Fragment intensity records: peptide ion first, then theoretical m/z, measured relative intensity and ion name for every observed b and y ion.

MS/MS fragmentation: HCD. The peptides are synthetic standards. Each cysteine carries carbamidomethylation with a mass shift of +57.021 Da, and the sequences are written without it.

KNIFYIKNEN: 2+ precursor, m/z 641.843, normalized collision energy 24
1154.5841(0.51) "y9"
1150.6255(0.06) "b9"
1040.5411(0.41) "y8"
1021.5829(0.08) "b8"
927.4570(0.72) "y7"
907.5400(0.25) "b7"
780.3887(0.57) "y6"
779.4450(0.61) "b6"
666.3610(0.49) "b5"
617.3253(0.59) "y5"
577.7957(0.04) "y9++"
575.8164(1.00) "b9++"
511.2951(0.10) "b8++"
504.2412(0.86) "y4"
503.2976(0.41) "b4"
454.2737(0.02) "b7++"
376.1463(0.27) "y3"
356.2292(0.58) "b3"
262.1034(0.10) "y2"
243.1452(0.30) "b2"
133.0608(0.17) "y1"

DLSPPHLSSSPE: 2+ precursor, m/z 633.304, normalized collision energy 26
1037.4899(0.25) "y10"
1021.4949(0.27) "b10"
950.4578(0.44) "y9"
934.4629(0.04) "b9"
853.4050(0.05) "y8"
847.4308(0.02) "b8"
760.3988(0.03) "b7"
756.3522(0.03) "y7"
647.3148(0.01) "b6"
575.7906(0.01) "y11++"
559.7775(0.01) "b11++"
519.2485(0.29) "y10++"
511.2511(0.01) "b10++"
506.2093(0.01) "y5"
475.7325(0.19) "y9++"
413.2031(0.01) "b4"
332.1452(0.06) "y3"
316.1503(0.19) "b3"
245.1132(1.00) "y2"
229.1183(0.33) "b2"
148.0604(0.03) "y1"

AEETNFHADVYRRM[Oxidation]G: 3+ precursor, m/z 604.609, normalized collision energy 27
1015.4116(0.04) "b9"
870.8915(0.13) "y14++"
806.3702(1.00) "y13++"
741.8489(0.60) "y12++"
692.2886(0.02) "b6"
691.3251(0.36) "y11++"
634.3036(0.24) "y10++"
560.7695(0.17) "y9++"
492.2400(0.07) "y8++"
456.7214(0.03) "y7++"
431.1772(0.02) "b4"
399.2080(0.15) "y6++"
330.1296(0.09) "b3"
201.0870(0.44) "b2"

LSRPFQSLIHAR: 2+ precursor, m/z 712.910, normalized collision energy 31
1250.7004(0.21) "b11"
1179.6633(0.08) "b10"
1068.5948(1.00) "y9"
1042.6044(0.34) "b9"
971.5421(0.09) "y8"
929.5203(0.11) "b8"
824.4737(0.10) "y7"
816.4363(0.04) "b7"
625.8538(0.12) "b11++"
612.8516(0.05) "y10++"
590.3353(0.17) "b10++"
534.8011(0.25) "y9++"
496.2990(0.07) "y4"
383.2150(0.09) "y3"
357.2245(0.50) "b3"
246.1561(0.11) "y2"
201.1234(0.22) "b2"
175.1190(0.54) "y1"

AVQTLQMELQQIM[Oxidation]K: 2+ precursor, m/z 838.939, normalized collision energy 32
1378.7069(0.09) "y11"
1277.6592(0.09) "y10"
1164.5752(0.30) "y9"
1036.5166(0.39) "y8"
905.4761(0.36) "y7"
776.4335(0.40) "y6"
663.3494(0.35) "y5"
641.3617(0.16) "b6"
535.2908(0.46) "y4"
513.3031(0.26) "b5"
407.2323(0.53) "y3"
400.2191(0.90) "b4"
299.1714(0.97) "b3"
294.1482(1.00) "y2"
171.1128(0.69) "b2"
147.1128(0.33) "y1"

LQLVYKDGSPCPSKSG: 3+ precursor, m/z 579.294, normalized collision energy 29
1282.5732(0.10) "y12"
1119.5099(0.05) "y11"
1004.5411(0.10) "b9"
991.4149(0.18) "y10"
876.3880(0.10) "y9"
811.8958(0.07) "y15++"
747.8665(1.00) "y14++"
732.3345(0.24) "y7"
691.3245(0.36) "y13++"
641.7902(0.45) "y12++"
635.2817(0.05) "y6"
560.2586(0.16) "y11++"
475.2511(0.56) "y5"
459.2582(0.05) "b8++"
454.3024(0.04) "b4"
378.1983(0.12) "y4"
366.6709(0.39) "y7++"
355.2340(0.23) "b3"
318.1445(0.26) "y6++"
291.1663(0.07) "y3"
242.1499(0.93) "b2"
238.1292(0.03) "y5++"
163.0713(0.08) "y2"

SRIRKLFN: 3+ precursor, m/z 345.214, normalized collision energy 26
754.5046(0.02) "b6"
521.3082(0.01) "y4"
513.3256(0.03) "b4"
451.2902(1.00) "b7++"
395.7503(0.03) "y6++"
377.7560(0.42) "b6++"
339.2083(0.07) "y5++"
321.2139(0.33) "b5++"
280.1292(0.05) "y2"
261.1577(0.01) "y4++"
257.1664(0.08) "b4++"
244.1404(0.04) "b2"
133.0608(0.71) "y1"
122.5738(0.01) "b2++"

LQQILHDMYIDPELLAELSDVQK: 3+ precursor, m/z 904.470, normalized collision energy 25
1370.6772(0.68) "b11"
1255.6504(0.42) "b10"
1142.5663(0.25) "b9"
1115.6306(0.18) "y10"
1012.0139(0.05) "b17++"
1002.5466(0.51) "y9"
979.5030(0.07) "b8"
947.4926(0.14) "b16++"
911.9741(0.17) "b15++"
889.4625(1.00) "y8"
855.4320(0.28) "b14++"
818.4254(0.56) "y7"
798.8900(0.40) "b13++"
734.3687(0.07) "b12++"
689.3828(0.33) "y6"
685.8423(0.31) "b11++"
671.3666(0.59) "y12++"
576.2988(0.44) "y5"
490.2551(0.05) "b8++"
489.2667(0.46) "y4"
374.2398(0.08) "y3"
275.1714(0.07) "y2"
147.1128(0.14) "y1"

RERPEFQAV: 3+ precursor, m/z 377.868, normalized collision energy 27
943.4744(0.01) "b7"
507.7594(0.44) "b8++"
472.2408(1.00) "b7++"
442.2521(0.01) "b3"
408.2116(0.22) "b6++"
334.6774(0.10) "b5++"
286.1510(0.01) "b2"
189.1234(0.09) "y2"
118.0863(0.25) "y1"

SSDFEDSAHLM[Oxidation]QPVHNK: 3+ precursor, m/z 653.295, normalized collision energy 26
1119.5728(0.01) "y9"
982.5139(0.04) "y8"
935.9230(0.11) "y16++"
906.3863(0.01) "b16++"
892.4070(1.00) "y15++"
869.4298(0.04) "y7"
834.8936(0.76) "y14++"
761.3594(0.81) "y13++"
722.3944(0.01) "y6"
696.8381(0.47) "y12++"
639.3246(0.16) "y11++"
595.8086(0.05) "y10++"
594.3358(0.07) "y5"
566.2093(0.04) "b5"
560.2900(0.08) "y9++"
437.1667(0.05) "b4"
398.2146(0.06) "y3"
297.6715(0.01) "y5++"
290.0983(0.31) "b3"
261.1557(0.06) "y2"
175.0713(0.31) "b2"
147.1128(0.03) "y1"